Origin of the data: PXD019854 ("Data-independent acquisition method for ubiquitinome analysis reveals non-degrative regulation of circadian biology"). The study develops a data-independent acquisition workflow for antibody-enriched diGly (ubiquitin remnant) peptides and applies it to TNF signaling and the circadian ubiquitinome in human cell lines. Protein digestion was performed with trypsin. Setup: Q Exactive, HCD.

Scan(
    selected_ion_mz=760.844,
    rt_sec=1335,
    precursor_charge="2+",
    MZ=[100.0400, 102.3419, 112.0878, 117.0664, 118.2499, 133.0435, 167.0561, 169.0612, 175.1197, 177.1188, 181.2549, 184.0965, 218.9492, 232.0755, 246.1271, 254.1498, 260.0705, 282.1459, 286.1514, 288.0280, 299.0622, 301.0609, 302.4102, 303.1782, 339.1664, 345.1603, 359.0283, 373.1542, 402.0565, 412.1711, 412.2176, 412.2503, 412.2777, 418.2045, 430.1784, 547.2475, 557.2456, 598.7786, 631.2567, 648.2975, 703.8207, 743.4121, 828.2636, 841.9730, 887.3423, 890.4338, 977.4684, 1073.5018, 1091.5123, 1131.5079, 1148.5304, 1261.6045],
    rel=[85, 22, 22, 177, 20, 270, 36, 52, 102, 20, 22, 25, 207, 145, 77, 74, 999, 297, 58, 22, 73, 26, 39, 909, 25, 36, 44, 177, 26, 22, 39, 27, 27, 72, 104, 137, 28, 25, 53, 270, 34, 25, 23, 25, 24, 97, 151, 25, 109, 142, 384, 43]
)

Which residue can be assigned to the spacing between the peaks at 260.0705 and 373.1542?
Between the peaks lies a gap of 113.0837, matching leucine or isoleucine (L/I), for which the residue mass is 113.0841.

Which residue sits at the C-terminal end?
R, arginine.

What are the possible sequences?
1) (ac)-GC(cam)LGNSK(gg)TEDQR	99%

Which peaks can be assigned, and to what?
100.0400: b1
112.0878: Imm-R-NH3
133.0435: Imm-C(cam)
175.1197: y1
232.0755: a2
260.0705: b2
286.1514: y2-NH3
303.1782: y2
345.1603: a3
373.1542: b3
412.1711: b4-H2O
418.2045: y3
430.1784: b4
547.2475: y4
631.2567: b6
648.2975: y5
890.4338: y6
977.4684: y7
1073.5018: y8-H2O
1091.5123: y8
1131.5079: y9-NH3
1148.5304: y9
1261.6045: y10

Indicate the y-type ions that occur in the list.
y1, y2, y3, y4, y5, y6, y7, y8, y9 and y10.

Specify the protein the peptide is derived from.
Guanine nucleotide-binding protein G(s) subunit alpha isoforms short (GNAS, P63092), residues 2 to 13.